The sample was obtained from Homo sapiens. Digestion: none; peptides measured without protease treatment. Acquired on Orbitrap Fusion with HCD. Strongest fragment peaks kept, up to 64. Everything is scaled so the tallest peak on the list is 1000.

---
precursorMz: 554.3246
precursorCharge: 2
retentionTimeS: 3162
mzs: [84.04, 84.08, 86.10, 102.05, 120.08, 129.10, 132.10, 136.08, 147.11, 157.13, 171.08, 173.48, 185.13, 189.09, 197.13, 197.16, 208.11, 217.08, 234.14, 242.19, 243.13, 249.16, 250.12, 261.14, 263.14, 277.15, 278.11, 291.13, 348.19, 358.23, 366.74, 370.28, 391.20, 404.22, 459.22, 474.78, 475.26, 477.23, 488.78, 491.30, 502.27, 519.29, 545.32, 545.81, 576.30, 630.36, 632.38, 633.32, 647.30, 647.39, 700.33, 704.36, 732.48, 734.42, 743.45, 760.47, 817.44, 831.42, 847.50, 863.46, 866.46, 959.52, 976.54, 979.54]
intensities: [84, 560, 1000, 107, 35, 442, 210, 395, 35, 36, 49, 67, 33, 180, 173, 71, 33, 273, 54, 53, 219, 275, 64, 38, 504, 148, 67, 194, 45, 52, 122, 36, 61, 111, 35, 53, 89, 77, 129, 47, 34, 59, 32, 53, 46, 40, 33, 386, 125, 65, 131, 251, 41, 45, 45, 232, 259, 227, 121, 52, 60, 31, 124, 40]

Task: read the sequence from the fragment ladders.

The neutral mass of the precursor (m/z 554.3246, 2+) is 1106.635 Da.

y ladder, starting at 19.018 for water plus a proton, read from the C-terminus:
y1 132.10: +113.08 = L/I
y2 261.14: +129.04 = E
y(n) 866.46: +605.32 = an unassigned stretch
y(n) 979.54: +113.08 = L/I
Subtracting the last y ion from MH+: 128.10 = K

b series, read from the N-terminus, starting from a proton (1.007):
b2 242.19: +241.18 = a gap that may be K + L/I (this step gives no order)
b3 370.28: +128.09 = K
b5 647.39: +277.11 = a gap that may be N + Y (this step gives no order)
b6 760.47: +113.08 = L/I
b7 847.50: +87.03 = S
b8 976.54: +129.04 = E
Delta mass, final b ion to full peptide (MH+ minus water): 113.09 = L/I

These steps get as far as KLK<277.11>LSEL, leaving the gaps open. I and L are not distinguished.

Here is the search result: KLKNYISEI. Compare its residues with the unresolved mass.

- NY: calculated 277.106, observed 277.11
Peptide mass: 1106.634 Da (calculated).

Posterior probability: 0.99
Ions assigned:
| m/z | ion |
|---|---|
| 84.04 | imm(E-H2O) |
| 84.08 | imm(K-NH3) |
| 86.10 | imm(L/I) |
| 102.05 | imm(E) |
| 132.10 | y_1 |
| 136.08 | imm(Y) |
| 242.19 | b_2 |
| 243.13 | y_2-H2O |
| 261.14 | y_2 |
| 370.28 | b_3 |
| 391.20 | internal NYI |
| 488.78 | b_8++ |
| 519.29 | internal LKNY |
| 545.32 | precursor-H2O++ |
| 545.81 | precursor-NH3++ |
| 630.36 | b_5-NH3 |
| 647.39 | b_5 |
| 732.48 | a_6 |
| 743.45 | b_6-NH3 |
| 760.47 | b_6 |
| 847.50 | b_7 |
| 866.46 | y_7 |
| 959.52 | b_8-NH3 |
| 976.54 | b_8 |
| 979.54 | y_8 |